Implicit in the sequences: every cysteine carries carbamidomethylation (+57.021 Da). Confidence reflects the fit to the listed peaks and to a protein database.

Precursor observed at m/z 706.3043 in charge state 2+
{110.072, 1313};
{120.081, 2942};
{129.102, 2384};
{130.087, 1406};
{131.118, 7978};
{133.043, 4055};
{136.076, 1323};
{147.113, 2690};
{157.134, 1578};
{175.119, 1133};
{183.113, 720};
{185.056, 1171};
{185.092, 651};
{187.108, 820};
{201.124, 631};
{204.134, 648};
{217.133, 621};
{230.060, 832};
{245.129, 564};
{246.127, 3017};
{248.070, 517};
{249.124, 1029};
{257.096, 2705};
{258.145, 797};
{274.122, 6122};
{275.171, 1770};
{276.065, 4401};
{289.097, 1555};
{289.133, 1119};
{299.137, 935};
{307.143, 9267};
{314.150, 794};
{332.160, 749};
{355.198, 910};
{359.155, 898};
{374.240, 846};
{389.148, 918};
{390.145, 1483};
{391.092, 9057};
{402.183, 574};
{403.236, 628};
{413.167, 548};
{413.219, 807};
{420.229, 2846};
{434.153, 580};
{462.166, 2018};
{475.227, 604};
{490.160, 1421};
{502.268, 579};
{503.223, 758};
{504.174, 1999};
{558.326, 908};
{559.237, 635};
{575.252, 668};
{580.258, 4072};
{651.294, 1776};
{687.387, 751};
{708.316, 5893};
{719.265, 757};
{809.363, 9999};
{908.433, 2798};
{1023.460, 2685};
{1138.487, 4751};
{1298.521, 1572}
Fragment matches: 809.363 -> y7 | 307.143 -> y2 | 391.092 -> internal-CDD | 274.122 -> b2 | 708.316 -> y6 | 1138.487 -> y10 | 276.065 -> internal-CD | 580.258 -> y4 | 133.043 -> Imm-C(cam) | 246.127 -> a2 | 420.229 -> y3 | 908.433 -> y8 | 147.113 -> y1 | 1023.460 -> y9 | 129.102 -> y1-H2O | 504.174 -> b4 | 651.294 -> y5 | 1298.521 -> y11 | 289.097 -> internal-GAC | 390.145 -> internal-TGAC | 490.160 -> internal-CDDV | 130.087 -> y1-NH3 | 289.133 -> y2-H2O | 389.148 -> b3 | 258.145 -> internal-VTG | 503.223 -> y9-H2O++ | 183.113 -> internal-VT-H2O | 201.124 -> internal-VT | 434.153 -> internal-CIC | 402.183 -> internal-GACI | 248.070 -> internal-CD-CO
Proposed peptide: ICDDVTGACICK
Match confidence: 99%
Modifications: only the fixed ones
Elemental formula: C55H94N16O21S3
Backbone bonds with an ion: 11 of 11
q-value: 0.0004
Protein's organism: Spodoptera frugiperda
Residues the ladder does not order: none

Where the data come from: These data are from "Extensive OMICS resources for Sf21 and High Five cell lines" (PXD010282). The study covers Spodoptera frugiperda and Trichoplusia ni. Conditions of this sample: strain: Sf21; material: cells; extract: tryptic peptides, high pH reversed-phase prefractionated; method: MaxQuant Andromeda peak list, HCD FTMS. The peptides come from proteins digested with trypsin. Multiply charged fragments may be listed at their singly charged m/z, since the data were charge-deconvoluted.